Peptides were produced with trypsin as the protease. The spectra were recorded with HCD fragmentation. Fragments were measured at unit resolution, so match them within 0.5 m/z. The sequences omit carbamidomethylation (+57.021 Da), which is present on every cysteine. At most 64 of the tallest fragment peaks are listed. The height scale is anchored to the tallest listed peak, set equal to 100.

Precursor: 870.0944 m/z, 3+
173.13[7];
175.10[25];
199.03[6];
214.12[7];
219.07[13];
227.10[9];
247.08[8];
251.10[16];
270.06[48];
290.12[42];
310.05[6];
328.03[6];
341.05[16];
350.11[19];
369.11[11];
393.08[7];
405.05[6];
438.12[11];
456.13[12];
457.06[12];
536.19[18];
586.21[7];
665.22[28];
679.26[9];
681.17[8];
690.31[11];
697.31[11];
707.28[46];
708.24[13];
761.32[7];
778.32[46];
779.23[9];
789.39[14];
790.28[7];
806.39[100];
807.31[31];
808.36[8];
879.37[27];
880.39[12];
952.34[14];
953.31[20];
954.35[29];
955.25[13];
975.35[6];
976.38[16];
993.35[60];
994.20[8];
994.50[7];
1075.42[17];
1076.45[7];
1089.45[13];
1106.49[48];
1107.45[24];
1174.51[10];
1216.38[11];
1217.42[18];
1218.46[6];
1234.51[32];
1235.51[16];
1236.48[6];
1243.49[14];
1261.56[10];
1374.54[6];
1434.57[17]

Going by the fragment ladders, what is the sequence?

Since the precursor at m/z 870.0944 has charge 3+, its neutral mass is 2607.261 Da.

Take water plus a proton (19.018) as the start and read the y series from the C-terminus:
y1 175.10: +156.08 = R
y2 290.12: +115.02 = D
y3 405.05: +114.93 = D
y4 536.19: +131.14 = M
y5 665.22: +129.03 = E
y6 778.32: +113.10 = L/I
y7 879.37: +101.05 = T
y8 993.35: +113.98 = N
y9 1106.49: +113.14 = L/I
y10 1234.51: +128.02 = K/Q
y12 1434.57: +200.06 = possibly A + E, or L/I + S, or T + V
Mass difference, last y ion to MH+: 1173.70 = an open gap

We read the b series from the N-terminus, starting from a proton (1.007):
b2 251.10: +250.09 = possibly H + L/I, or S + Y
b3 350.11: +99.01 = V
b 707.28: +357.17 = an open gap
b 806.39: +99.11 = V
b 1075.42: +269.03 = possibly L/I + R
b 1174.51: +99.09 = V
b 1261.56: +87.05 = S
b 1374.54: +112.98 = L/I

Combined: <250.09>V<357.17>V<269.03>VSL(K/Q)LNTLEMDDR. These steps give only the mass of each gap. Leu and Ile weigh the same, so both are written L.

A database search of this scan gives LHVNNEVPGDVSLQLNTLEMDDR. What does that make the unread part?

The gap of 250.09 is LH, calculated 250.143.
The gap of 357.17 is NNE, calculated 357.128.
The gap of 269.03 is PGD, calculated 269.101.
Peptide mass: 2607.260 Da (calculated).

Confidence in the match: 99%
Labelled peaks:
175.10 y1
290.12 y2
405.05 y3
536.19 y4
665.22 y5
778.32 y6
879.37 y7
993.35 y8
1106.49 y9
1234.51 y10
1434.57 y12
251.10 b2
350.11 b3
707.28 b6
806.39 b7
1075.42 b10
1174.51 b11
1261.56 b12
1374.54 b13
761.32 y6-NH3
975.35 y8-H2O
976.38 y8-NH3
1089.45 y9-NH3
690.31 b6-NH3
789.39 b7-NH3
1217.42 b22²⁺ or y10-NH3
708.24 b6+i
779.23 y6+i
790.28 b7-NH3+i
807.31 b7+i
880.39 y7+i
994.20 y8+i
1076.45 b10+i
1107.45 y9+i
1235.51 y10+i